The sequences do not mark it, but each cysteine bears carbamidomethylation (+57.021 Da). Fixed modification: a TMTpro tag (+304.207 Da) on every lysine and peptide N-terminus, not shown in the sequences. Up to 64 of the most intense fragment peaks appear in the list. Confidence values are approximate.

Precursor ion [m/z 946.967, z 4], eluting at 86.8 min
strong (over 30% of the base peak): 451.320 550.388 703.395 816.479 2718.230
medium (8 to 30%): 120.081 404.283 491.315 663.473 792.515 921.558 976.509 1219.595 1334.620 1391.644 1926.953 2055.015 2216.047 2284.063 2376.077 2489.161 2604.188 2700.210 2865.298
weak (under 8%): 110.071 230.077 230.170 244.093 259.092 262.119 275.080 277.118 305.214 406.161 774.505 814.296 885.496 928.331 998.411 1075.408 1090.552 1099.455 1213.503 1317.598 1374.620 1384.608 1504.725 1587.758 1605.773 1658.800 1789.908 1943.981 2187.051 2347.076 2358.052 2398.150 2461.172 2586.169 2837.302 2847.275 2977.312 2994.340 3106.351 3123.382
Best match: VSPDLCNEDGLTALHQCCIDNFEEIVK
How sure: very high, 99%
PTMs: only the fixed ones | Theoretical neutral mass: 3783.8403 Da | Backbone bonds with an ion: 19 of 26 | Residues the ladder does not order: P3-D4, A13-L14, C17-F22
Peaks accounted for: 451.320 is y1, 550.388 is y2, 663.473 is y3, 792.515 is y4, 921.558 is y5, 404.283 is b1, 491.315 is b2, 703.395 is b4, 816.479 is b5, 976.509 is b6, 1090.552 is b7, 1219.595 is b8, 1334.620 is b9, 1391.644 is b10, 1504.725 is b11, 1605.773 is b12, 1789.908 is b14, 1926.953 is b15, 2055.015 is b16, 774.505 is y4-H2O, 1317.598 is b9-NH3, 1374.620 is b10-NH3, 1587.758 is b12-H2O, 1658.800 is b13-H2O, 2358.052 is b18-NH3, 2586.169 is b20-NH3, 2700.210 is b21-NH3, 2847.275 is b22-NH3, 230.077 is internal-DN, 244.093 is internal-NE, 259.092 is internal-EE, 262.119 is internal-NF, 275.080 is internal-CN, 277.118 is internal-FE, 406.161 is internal-FEE, 110.071 is H immonium, 120.081 is F immonium, 305.214 is cleaved tag

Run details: Sample from Rattus norvegicus. Sample conditions: material: hippocampus; time: young adult (8 weeks old at start); tmt mix: ethanol gavage and water gavage rats; fraction: 17. Digestion enzyme: trypsin. MS instrument: Q Exactive HF.